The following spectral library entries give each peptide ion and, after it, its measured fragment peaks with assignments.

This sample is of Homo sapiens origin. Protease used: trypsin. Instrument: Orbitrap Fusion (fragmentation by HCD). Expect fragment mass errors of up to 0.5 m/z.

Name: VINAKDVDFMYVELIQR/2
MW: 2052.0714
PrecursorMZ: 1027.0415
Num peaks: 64
129.0 455
130.0 121
175.1 232 y1
185.1 437 a2
186.1 175
199.2 137
200.2 131
213.1 343 b2
252.1 115
297.2 117
314.2 231
327.2 808 b3
328.2 154
346.2 164
398.2 414 b4
399.2 139
416.3 131 y3
429.3 152
459.3 195
526.3 94 b5
528.3 115
529.3 278 y4
572.2 95
641.3 415 b6
642.3 158 b6 M+1
643.3 145
658.4 260 y5
659.4 139 y5 M+1
674.3 304
712.4 120 a7
740.5 339 b7
757.4 296 y6
787.1 976
787.9 137
828.6 317 y13++
844.5 154
855.5 236 b8
863.8 157
873.1 194
894.6 197
920.6 589 y7
921.4 424 y7 M+1
950.7 124
977.7 114 y16++
1018.2 216 prec-H2O++
1019.2 152
1051.5 402 y8
1052.6 192 y8 M+1
1173.6 113
1179.8 999
1180.7 538
1181.6 220
1198.6 575 y9
1199.7 410 y9 M+1
1313.6 701 y10
1314.6 632 y10 M+1
1396.7 95
1412.7 363 y11
1413.7 277 y11 M+1
1527.6 747 y12
1528.7 836 y12 M+1
1529.8 91
1655.6 170
1656.7 242
Match probability: 99%

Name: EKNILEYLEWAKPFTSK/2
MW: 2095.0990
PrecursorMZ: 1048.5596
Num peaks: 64
129.2 446 y1-H2O
130.1 177
136.1 145 Imm-Y
175.2 249
200.2 256
227.1 144
228.2 231
240.2 309 b2-H2O
258.1 268 b2
268.1 212
331.1 352
335.3 199 y3
341.2 267
354.2 169 b3-H2O
372.2 308 b3
384.2 170
430.3 177
452.3 148
457.3 162 a4
467.3 165 b4-H2O
470.3 158
485.4 223 b4
558.3 168
569.3 146
579.3 999 y5
580.3 401 y5 M+1
586.3 902
587.3 277
671.4 252
707.4 372 y6
714.4 492
715.4 147
770.4 171
778.5 318 y7
813.5 248
920.6 193
926.5 205
927.5 179
964.5 302 y8
965.5 257
997.6 156
1039.2 189
1040.6 239
1093.6 347 y9
1094.6 250 y9 M+1
1111.6 392
1112.6 211
1198.7 475
1199.7 378
1206.7 184 y10
1275.7 185
1276.7 146
1327.7 588
1328.7 418
1369.7 354 y11
1370.8 302 y11 M+1
1426.7 335
1427.7 332
1498.7 205 y12
1499.7 218 b12-H2O
1500.7 142 b12-H2O M+1
1539.8 188
1611.8 206 y13
1612.8 188 y13 M+1
Match probability: 99%

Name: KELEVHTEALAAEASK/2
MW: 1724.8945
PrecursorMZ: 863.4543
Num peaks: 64
129.1 553 y1-H2O
130.0 125
147.1 267 y1
183.2 90
216.2 155
234.1 469 y2
240.2 139 b2-H2O
243.1 122
258.1 195 b2
261.0 241
305.2 622 y3
306.2 89
371.1 256 b3
372.2 138
434.2 151 y4
435.3 98
482.4 169
500.2 275 b4
505.4 302
571.4 160 a5
576.1 356 y6
581.3 96 b5-H2O
599.3 456 b5
600.3 189 b5 M+1
611.3 180 b11++
612.3 83
613.7 89 y12++
646.9 225 b12++
689.1 122
711.5 328 b13++
735.0 419 y14++
736.2 465 b6
747.1 240
790.5 260 b15++ or y15-H2O++
799.6 324 y15++
831.6 367
854.6 999 prec-H2O++
855.4 505
889.4 295 y9
966.3 127 b8
967.4 83 b8 M+1
990.4 494 y10
991.4 267 y10 M+1
992.5 84
1037.5 117 b9
1038.5 124
1127.5 962 y11
1128.5 600 y11 M+1
1129.4 191
1150.6 201 b10
1151.6 160 b10 M+1
1221.5 243 b11
1222.6 168 b11 M+1
1226.6 374 y12
1227.6 201 y12 M+1
1228.6 118
1292.6 175 b12
1355.5 182 y13
1356.6 93 y13 M+1
1421.6 208 b13
1422.7 223 b13 M+1
1423.6 96
1468.7 86 y14
1492.7 160 b14
Match probability: 99%

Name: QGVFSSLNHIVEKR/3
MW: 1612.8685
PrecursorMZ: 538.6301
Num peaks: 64
120.2 385 Imm-F
129.1 357
130.0 162
147.2 201
175.1 364 y1
186.1 174 b2
223.2 139
244.1 230
245.1 151
251.1 277
252.1 167
285.1 142 b3
301.0 128
303.2 288 y2
304.2 90
310.2 91
353.1 164
391.3 190 y6++
417.1 118 b8++
472.7 157
476.9 139 b9-H2O++ or y12+++
481.6 184
482.3 142
485.2 109
531.3 389 y4
532.8 999 prec-H2O+++
548.5 413 y9++
591.9 817 y10++ or b11++
614.8 111
631.1 93
644.3 240 y5
645.3 96 y5 M+1
665.4 711 y11++
666.4 211
705.4 163
714.7 139
738.4 113
743.5 141 y13++
751.5 127
781.4 148 y6
815.4 164 b8-H2O
816.4 112
824.4 159
825.4 412
826.4 161
895.4 95 y7
914.4 41
918.5 37
952.3 51
953.4 29
976.6 28
999.4 31
1008.5 22 y8
1009.4 22
1026.5 27
1027.5 35
1028.5 25
1095.6 19 y9
1155.5 16
1172.7 13
1173.7 11
1175.6 12
1182.6 13
1183.6 20
Match probability: 99%

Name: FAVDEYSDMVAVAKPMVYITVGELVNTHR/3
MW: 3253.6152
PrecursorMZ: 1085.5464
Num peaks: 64
120.2 192 Imm-F
129.2 363
136.1 135 Imm-Y
175.2 186 y1
191.2 378 a2
200.2 186
219.2 872 b2
226.2 154
245.2 154
318.2 145 b3
328.3 134
433.3 223 b4
445.3 137
463.3 236 y8++
504.4 125
527.4 242 y4
562.3 151 b5
619.4 141
626.4 350 y5
627.4 121 y5 M+1
697.6 191
725.4 139 b6
739.5 173 y6
865.2 290 y15++
868.5 188 y7
869.5 120 y7 M+1
925.5 999 y8
926.5 434 y8 M+1
927.5 262
928.7 209
929.7 202
964.8 188 y17++
1024.6 340 y9
1025.6 208 y9 M+1
1049.9 376 y19++
1099.3 198 y20++
1125.6 755 y10
1126.6 400 y10 M+1
1127.6 215
1164.8 153 y21++
1165.7 150
1222.6 140 y22++
1238.6 231 y11
1239.6 163 y11 M+1
1265.8 390 y23++
1266.7 372
1304.7 222
1305.6 150
1339.8 151
1342.9 192
1347.4 360 y24++
1348.3 264
1401.7 292 y12
1402.7 226 y12 M+1
1411.9 189 y25++
1467.6 148
1469.0 211
1470.0 451
1502.8 217
1503.4 179
1519.9 132
1728.9 443 y15
1729.8 394 y15 M+1
1730.8 177
Match probability: 99%